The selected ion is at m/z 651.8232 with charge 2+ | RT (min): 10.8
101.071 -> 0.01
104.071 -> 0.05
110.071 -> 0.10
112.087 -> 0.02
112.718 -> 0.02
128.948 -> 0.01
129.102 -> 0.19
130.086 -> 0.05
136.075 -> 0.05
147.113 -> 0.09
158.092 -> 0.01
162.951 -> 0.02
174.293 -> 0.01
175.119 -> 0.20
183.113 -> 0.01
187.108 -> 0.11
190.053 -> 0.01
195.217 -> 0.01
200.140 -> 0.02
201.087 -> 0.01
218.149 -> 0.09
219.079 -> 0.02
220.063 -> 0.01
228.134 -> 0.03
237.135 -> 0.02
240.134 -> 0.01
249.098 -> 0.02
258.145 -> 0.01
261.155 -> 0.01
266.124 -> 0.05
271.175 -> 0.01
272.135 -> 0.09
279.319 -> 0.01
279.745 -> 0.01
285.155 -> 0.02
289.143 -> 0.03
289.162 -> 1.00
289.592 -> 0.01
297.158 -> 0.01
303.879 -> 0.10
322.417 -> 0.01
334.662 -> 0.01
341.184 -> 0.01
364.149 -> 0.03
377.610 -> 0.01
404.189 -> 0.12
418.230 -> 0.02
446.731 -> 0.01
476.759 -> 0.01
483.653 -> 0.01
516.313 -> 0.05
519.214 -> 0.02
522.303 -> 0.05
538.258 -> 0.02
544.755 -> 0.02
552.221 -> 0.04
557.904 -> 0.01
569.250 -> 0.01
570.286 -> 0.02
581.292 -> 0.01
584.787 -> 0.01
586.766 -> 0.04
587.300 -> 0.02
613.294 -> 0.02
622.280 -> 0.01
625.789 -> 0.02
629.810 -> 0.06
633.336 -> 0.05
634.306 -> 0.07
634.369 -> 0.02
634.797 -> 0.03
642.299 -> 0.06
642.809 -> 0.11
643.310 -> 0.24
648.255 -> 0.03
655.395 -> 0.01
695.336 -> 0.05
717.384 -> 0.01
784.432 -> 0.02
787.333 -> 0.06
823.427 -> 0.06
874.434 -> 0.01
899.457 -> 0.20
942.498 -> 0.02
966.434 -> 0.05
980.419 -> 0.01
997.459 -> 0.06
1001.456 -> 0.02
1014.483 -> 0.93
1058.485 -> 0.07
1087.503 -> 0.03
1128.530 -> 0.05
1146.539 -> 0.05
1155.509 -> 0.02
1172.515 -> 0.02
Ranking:
1) LNGTLREDDNR, 99%
Elemental formula: C51H87N19O21
Calculated mass: 1301.6324 Da
Precursor error: -0.4 ppm
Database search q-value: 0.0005
Species: Homo sapiens
Observed mass: 1301.632 Da
Stretches of unproven order: L1-N2, T4-R6
Ions assigned:
289.162	y2
1014.483	b9
643.310	precursor-NH3²⁺
175.119	y1
899.457	b8
404.189	y3
272.135	y2-NH3
1058.485	y9-NH3
997.459	b9-NH3
787.333	y6-NH3
1128.530	b10
586.766	y10-NH3²⁺
228.134	b2
648.255	y5
112.087	R-NH3 immonium
538.258	y9²⁺
519.214	y4
1001.456	y8-NH3
784.432	b7
285.155	b3
200.140	a2
158.092	y1-NH3
655.395	b6

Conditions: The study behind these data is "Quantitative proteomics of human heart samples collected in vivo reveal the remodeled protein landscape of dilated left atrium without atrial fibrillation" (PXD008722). Sampled organism(s): Homo sapiens. Deep label-free proteomics of cardiac biopsies taken during mitral valve surgery from patients with mitral valve regurgitation and dilated left atrium but no atrial fibrillation, comparing right atrium, left atrium and left ventricle. These runs cover only right atrial biopsies from three individuals, each pre-fractionated into 12 high-pH fractions. Sample conditions: material: right atrium biopsy; clinical group: mitral valve regurgitation; fraction: 10. The sample was digested using trypsin. Note that the data were acquired on Q Exactive with HCD fragmentation.